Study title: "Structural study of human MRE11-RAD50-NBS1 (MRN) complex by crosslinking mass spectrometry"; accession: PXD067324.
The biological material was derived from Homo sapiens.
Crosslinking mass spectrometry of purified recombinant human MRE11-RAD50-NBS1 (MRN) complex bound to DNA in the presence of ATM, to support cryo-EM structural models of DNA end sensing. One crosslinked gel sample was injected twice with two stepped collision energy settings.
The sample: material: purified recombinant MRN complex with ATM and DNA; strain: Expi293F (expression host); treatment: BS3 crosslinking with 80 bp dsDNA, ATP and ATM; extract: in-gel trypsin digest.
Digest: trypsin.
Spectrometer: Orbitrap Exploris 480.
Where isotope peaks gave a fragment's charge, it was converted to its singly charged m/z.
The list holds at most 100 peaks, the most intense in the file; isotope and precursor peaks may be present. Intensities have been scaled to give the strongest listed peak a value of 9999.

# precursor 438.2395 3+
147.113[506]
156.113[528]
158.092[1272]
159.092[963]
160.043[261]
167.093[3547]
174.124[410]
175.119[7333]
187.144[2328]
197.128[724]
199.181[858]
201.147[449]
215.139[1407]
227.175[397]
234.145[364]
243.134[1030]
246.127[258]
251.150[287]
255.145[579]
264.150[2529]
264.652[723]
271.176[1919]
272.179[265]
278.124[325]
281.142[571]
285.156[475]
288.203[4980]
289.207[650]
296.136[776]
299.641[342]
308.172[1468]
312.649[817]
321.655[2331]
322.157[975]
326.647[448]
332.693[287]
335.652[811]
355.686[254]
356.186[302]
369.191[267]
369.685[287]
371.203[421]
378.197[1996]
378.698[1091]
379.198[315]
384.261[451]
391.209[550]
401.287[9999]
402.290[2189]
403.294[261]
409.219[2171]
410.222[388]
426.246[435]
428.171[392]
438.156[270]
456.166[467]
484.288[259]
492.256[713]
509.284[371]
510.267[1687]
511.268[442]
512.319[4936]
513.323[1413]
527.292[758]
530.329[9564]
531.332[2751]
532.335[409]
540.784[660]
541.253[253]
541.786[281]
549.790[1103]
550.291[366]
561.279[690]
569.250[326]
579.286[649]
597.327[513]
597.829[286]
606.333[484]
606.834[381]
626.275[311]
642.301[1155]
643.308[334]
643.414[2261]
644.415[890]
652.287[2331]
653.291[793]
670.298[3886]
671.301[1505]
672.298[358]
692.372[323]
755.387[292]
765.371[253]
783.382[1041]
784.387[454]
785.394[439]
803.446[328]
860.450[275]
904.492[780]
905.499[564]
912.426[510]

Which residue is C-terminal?
Arginine (R)

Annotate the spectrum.
175.119 (y(1)+), 288.203 (y(2)+), 401.287 (y(3)+), 201.147 (y(3)++), 530.329 (y(4)+), 643.414 (y(5)+), 803.446 (y(6)+), 904.492 (y(7)+), 549.790 (y(8)++), 606.333 (y(9)++), 215.139 (b(2)+), 409.219 (b(3)+), 510.267 (b(4)+), 670.298 (b(5)+), 335.652 (b(5)++), 783.382 (b(6)+), 912.426 (b(7)+), 158.092 (y(1)-NH3+), 271.176 (y(2)-NH3+), 384.261 (y(3)-NH3+), 512.319 (y(4)-H2O+), 540.784 (y(8)-H2O++), 597.327 (y(9)-H2O++), 197.128 (b(2)-H2O+), 391.209 (b(3)-H2O+), 492.256 (b(4)-H2O+), 652.287 (b(5)-H2O+), 326.647 (b(5)-H2O++), 765.371 (b(6)-H2O+), 187.144 (a(2)+), 642.301 (a(5)+), 755.387 (a(6)+), 199.181 (internal LL-CO), 227.175 (internal LL), 243.134 (internal LE), 278.124 (internal H(cam)T-H2O), 296.136 (internal H(cam)T), 308.172 (internal LH(cam)), 438.156 (internal H(cam)TC(cam)-H2O), 456.166 (internal H(cam)TC(cam)), 569.250 (internal LH(cam)TC(cam)), 272.179 (y(2)-NH3+ M+1), 289.207 (y(2)+ M+1), 402.290 (y(3)+ M+1), 403.294 (y(3)+ M+2), 410.222 (b(3)+ M+1), 511.268 (b(4)+ M+1), 513.323 (y(4)-H2O+ M+1), 531.332 (y(4)+ M+1), 532.335 (y(4)+ M+2), 550.291 (y(8)++ M+1), 597.829 (y(9)-H2O++ M+1), 606.834 (y(9)++ M+1), 643.308 (a(5)+ M+1), 644.415 (y(5)+ M+1), 653.291 (b(5)-H2O+ M+1), 671.301 (b(5)+ M+1), 672.298 (b(5)+ M+2), 784.387 (b(6)+ M+1), 785.394 (b(6)+ M+2), 905.499 (y(7)+ M+1)

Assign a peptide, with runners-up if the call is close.
TLH(cam)TC(cam)LELLR, very likely, 90%

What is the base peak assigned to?
m/z 401.287 is due to y(3)+, that is, the last 3 residues (LLR), charge 1+.

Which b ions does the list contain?
b2, b3, b4, b5, b6 and b7.

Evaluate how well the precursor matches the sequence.
Taking 438.2396 as the calculated m/z, the error equals -0.2 ppm.